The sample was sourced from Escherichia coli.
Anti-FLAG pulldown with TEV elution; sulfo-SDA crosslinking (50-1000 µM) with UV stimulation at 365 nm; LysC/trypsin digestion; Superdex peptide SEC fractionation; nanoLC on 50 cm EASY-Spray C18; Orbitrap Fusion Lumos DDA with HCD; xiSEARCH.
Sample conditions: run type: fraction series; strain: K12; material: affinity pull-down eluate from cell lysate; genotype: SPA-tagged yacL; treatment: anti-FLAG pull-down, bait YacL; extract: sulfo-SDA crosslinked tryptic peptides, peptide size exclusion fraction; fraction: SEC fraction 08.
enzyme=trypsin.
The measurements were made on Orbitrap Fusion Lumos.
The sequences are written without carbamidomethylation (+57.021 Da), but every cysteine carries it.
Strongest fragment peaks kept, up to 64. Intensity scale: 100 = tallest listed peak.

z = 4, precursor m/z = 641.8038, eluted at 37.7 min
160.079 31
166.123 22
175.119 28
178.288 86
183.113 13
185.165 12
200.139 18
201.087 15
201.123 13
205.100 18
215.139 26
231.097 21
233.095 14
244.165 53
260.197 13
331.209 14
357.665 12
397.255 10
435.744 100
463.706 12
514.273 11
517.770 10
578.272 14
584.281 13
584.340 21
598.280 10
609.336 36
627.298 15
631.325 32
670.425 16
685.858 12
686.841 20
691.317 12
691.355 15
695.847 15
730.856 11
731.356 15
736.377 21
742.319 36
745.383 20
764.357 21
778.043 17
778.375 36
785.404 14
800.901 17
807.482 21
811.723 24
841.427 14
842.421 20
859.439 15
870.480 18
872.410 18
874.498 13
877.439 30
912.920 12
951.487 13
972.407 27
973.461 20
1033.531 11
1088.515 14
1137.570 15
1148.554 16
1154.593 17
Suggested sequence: MTGVTVDREDWHWDQVPDHLK - probable
Modified residues: none
Elemental formula: C113H166N32O35S
Explained intensity: 20%
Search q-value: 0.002
Measured neutral mass: 2563.186 Da
Peaks accounted for: y2 at 260.20, y3 at 397.26, y5 at 609.34, y8 at 951.49, y9 at 1137.57, y11 2+ at 730.86, y17 2+ at 1088.52, y19 3+ at 778.04, y20 3+ at 811.72, b2 at 233.10, b8-H2O at 842.42, a2 at 205.10, y11 2+ isotope at 731.36, y19 3+ isotope at 778.38